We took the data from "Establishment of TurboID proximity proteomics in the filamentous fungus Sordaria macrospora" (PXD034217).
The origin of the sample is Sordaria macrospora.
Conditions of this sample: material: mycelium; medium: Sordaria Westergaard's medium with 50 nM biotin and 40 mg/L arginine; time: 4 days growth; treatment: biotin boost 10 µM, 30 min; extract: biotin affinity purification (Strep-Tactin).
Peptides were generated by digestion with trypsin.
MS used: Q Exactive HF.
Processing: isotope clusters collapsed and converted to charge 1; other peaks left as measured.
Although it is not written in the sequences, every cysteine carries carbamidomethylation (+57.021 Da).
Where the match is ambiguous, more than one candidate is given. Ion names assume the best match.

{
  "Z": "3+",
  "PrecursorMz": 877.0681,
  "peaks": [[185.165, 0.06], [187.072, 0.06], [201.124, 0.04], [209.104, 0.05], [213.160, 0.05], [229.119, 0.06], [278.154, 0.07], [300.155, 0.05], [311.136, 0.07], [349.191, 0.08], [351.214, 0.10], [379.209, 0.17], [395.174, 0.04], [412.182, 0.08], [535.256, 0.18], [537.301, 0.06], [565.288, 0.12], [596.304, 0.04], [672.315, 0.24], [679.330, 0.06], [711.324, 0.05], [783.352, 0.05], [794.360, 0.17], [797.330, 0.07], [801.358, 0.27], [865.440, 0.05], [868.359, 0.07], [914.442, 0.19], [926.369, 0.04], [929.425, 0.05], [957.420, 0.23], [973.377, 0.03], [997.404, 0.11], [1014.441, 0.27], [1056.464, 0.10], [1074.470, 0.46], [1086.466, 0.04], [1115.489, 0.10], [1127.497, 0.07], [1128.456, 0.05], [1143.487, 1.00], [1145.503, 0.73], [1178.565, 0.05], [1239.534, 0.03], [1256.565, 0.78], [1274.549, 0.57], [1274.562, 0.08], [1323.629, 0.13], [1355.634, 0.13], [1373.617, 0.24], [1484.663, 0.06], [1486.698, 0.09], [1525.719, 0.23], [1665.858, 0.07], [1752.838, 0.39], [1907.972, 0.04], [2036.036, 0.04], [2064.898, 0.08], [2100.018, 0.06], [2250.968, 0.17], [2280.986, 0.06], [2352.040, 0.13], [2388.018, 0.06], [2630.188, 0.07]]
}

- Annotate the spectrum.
  278.15 y2 +MK, 349.19 y3 +A, 535.26 y5 +GE, 672.32 y6 +H, 801.36 y7 +E, 914.44 y8 +I, 1074.47 y9 +C, 1145.50 y10 +A, 1274.55 y11 +E, 1373.62 y12 +V, 1486.70 y13 +L, 2064.90 y18, 2250.97 y19 +W, 2388.02 y20 +H, 379.21 b4, 565.29 b5 +W, 679.33 b6 +N, 794.36 b7 +D, 957.42 b8 +Y, 1014.44 b9 +G, 1143.49 b10 +E, 1256.57 b11 +L, 1355.63 b12 +V, 1484.66 b13 +E, 2280.99 b20, 2352.04 b21 +A, 783.35 y7-H2O, 1056.46 y9-H2O, 1127.50 y10-H2O, 997.40 b9-NH3, 1239.53 b11-NH3, 351.21 a4, 929.43 a8, 1115.49 a10, 185.17 internal LV-CO, 187.07 internal GE, 201.12 internal VE-CO, 209.10 internal AH, 213.16 internal LV, 229.12 internal VE, 300.16 internal GEL

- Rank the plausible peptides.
  1) AVAHWNDYGELVEACIEHGEAMK (prob. 99%)

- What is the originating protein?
  pyridoxal 5'-phosphate synthase (glutamine hydrolyzing) (SMACR_04671, A0A8S8ZUG5), residues 265 to 287.

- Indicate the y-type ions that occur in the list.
  y2, y3, y5, y6, y7, y8, y9, y10, y11, y12, y13, y18, y19 and y20.

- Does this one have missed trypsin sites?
  No site was missed.

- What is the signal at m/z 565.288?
  m/z 565.288 is b5: the first 5 residues (AVAHW), charge 1+.